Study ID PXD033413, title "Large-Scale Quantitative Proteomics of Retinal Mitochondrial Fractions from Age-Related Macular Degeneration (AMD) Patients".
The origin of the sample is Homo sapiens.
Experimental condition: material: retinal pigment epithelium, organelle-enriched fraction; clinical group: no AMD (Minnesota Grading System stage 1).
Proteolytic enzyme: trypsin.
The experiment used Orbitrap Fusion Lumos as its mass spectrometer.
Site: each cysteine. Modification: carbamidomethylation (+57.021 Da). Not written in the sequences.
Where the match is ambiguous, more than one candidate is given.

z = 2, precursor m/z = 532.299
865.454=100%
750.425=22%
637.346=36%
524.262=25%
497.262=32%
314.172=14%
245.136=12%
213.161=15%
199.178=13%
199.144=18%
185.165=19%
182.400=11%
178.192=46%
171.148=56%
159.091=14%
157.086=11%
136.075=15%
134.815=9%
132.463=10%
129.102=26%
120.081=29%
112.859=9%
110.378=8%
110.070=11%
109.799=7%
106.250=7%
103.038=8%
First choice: VVDLLYWR - 0.99
Modifications: none
Share of listed intensity explained: 52%
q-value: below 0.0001
Organism: Homo sapiens
Precursor neutral mass: 1062.583 Da
Peaks accounted for: 136.08 immonium Y; 159.09 immonium W; 171.15 a2+; 199.14 b2+; 314.17 b3+; 524.26 y3+; 637.35 y4+; 750.43 y5+; 865.45 y6+